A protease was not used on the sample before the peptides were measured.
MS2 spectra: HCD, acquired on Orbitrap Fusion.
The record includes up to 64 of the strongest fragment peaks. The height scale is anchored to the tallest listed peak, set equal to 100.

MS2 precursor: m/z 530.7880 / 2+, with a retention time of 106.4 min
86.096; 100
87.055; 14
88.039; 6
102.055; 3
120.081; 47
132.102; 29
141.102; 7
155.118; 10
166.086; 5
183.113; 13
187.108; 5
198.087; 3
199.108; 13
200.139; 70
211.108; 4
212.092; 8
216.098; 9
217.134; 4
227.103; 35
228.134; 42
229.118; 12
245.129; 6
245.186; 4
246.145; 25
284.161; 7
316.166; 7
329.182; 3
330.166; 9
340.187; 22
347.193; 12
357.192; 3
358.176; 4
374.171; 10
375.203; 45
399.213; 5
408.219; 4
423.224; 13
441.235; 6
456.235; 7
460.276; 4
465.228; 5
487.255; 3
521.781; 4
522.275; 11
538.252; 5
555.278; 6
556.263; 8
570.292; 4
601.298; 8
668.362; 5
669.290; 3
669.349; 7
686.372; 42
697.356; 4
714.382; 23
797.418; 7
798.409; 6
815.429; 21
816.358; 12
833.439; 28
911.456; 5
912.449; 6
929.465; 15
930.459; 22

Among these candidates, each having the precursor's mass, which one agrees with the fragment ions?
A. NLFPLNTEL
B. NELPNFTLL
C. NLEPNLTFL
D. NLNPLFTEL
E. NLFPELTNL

E, NLFPELTNL.

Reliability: very high
Fragment annotation:
y1 +L	132.102
y2 +N	246.145
y3 +T	347.193
y4 +L	460.276
y6 +PE	686.372
y7 +F	833.439
b2 +NL	228.134
b3 +F	375.203
b5 +PE	601.298
b6 +L	714.382
b7 +T	815.429
b8 +N	929.465
y2-NH3	229.118
y3-H2O	329.182
y3-NH3	330.166
y6-H2O	668.362
y6-NH3	669.349
b2-NH3	211.108
b3-H2O	357.192
b3-NH3	358.176
b6-NH3	697.356
b7-H2O	797.418
b7-NH3	798.409
b8-H2O	911.456
b8-NH3	912.449
a1	87.055
a2	200.139
parent-H2O++	521.781
parent-NH3++	522.275
int TN-H2O	198.087
int PE-CO	199.108
int TN	216.098
int FP-CO	217.134
int PE	227.103
int FP	245.129
int PEL	340.187
int FPE	374.171
int PELT	441.235
int LFPE	487.255
int PELTN	555.278
immonium L/I	86.096
immonium E	102.055
immonium F	120.081